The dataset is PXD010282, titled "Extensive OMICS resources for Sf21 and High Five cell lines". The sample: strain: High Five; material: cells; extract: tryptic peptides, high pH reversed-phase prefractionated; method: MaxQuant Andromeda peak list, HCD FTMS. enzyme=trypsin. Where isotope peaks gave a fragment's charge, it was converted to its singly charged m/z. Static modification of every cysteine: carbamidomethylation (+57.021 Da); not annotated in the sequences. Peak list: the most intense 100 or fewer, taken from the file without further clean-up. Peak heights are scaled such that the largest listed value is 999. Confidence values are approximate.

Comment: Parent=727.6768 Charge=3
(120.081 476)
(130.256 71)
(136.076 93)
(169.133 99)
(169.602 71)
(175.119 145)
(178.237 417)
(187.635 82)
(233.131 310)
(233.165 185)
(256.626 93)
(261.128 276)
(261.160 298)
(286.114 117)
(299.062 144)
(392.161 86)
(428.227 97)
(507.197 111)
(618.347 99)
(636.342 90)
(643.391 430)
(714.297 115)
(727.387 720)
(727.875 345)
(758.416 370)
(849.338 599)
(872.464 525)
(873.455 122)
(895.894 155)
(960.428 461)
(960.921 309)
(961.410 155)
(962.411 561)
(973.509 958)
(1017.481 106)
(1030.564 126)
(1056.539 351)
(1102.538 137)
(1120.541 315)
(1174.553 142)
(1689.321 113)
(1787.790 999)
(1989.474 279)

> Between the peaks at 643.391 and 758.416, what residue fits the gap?
Observed 115.025, residue mass 115.027, matched to aspartate (D).

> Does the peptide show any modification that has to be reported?
Yes, it is modified: oxidation on M1 and oxidation on M11.

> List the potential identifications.
#1 M[+15.9949]LMDPMGGIVM[+15.9949]TNDGNAILR (probable, 95%)

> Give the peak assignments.
* 175.119 = y1
* 643.391 = y6
* 758.416 = y7
* 872.464 = y8
* 973.509 = y9
* 1120.541 = y10
* 1017.481 = y19 2+
* 261.128 = b2
* 392.161 = b3
* 507.197 = b4
* 849.338 = b8
* 962.411 = b9
* 428.227 = y8-NH3 2+
* 1056.539 = y10-CH4SO
* 1102.538 = y10-H2O
* 233.131 = a2

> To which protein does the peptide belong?
T-complex protein 1 subunit gamma (LOC118274007, A0A2H1VVJ7, Spodoptera frugiperda), residues 49 to 68 (not unique: other genes encoding it, 1).